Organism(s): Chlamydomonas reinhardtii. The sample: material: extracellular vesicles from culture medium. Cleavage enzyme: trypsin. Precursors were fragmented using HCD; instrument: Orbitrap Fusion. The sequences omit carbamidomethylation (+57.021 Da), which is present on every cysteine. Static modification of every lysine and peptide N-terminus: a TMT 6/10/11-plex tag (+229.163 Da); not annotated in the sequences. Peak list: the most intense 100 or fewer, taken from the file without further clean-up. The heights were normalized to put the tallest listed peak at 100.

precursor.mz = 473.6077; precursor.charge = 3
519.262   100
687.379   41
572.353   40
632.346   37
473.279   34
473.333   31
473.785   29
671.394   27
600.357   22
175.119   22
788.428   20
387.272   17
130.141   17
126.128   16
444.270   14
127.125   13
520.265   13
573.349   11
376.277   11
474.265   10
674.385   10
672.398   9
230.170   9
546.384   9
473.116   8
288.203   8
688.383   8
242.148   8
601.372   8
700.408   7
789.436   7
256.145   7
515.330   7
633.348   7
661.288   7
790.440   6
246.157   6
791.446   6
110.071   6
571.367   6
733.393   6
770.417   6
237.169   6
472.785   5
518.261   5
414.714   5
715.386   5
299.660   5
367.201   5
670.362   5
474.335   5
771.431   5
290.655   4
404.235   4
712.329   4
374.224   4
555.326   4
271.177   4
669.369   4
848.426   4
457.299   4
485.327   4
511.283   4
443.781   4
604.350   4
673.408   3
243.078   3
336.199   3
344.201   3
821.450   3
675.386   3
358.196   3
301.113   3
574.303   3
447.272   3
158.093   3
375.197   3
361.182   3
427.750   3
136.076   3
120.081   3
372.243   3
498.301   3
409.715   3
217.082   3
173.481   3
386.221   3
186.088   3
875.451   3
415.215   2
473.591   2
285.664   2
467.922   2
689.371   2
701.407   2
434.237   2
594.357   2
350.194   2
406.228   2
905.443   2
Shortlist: {"AALDAM(+15.99)GAPK": "probable"}
Modified residues: oxidation on M6; Formula: C56[13C]8H109N13[15N]2O18S; Theoretical neutral mass: 1417.8005 Da; Bonds covered: 7 of 9; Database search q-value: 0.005; From protein: adenylate kinase (CHLRE_01g029750v5, A0A2K3E6L7); Protein's organism: Chlamydomonas reinhardtii; Precursor neutral mass: 1417.801 Da; Order not shown by the fragments: A1-A2, M6-G7
Fragment ions:
126.128  reporter ion
127.125  reporter ion
130.141  reporter ion
230.170  intact tag
237.169  y_2++
372.243  b_2
376.277  y_1
485.327  b_3
600.357  b_4
671.394  b_5
672.398  b_5 M+1
673.408  b_5 M+2
875.451  b_7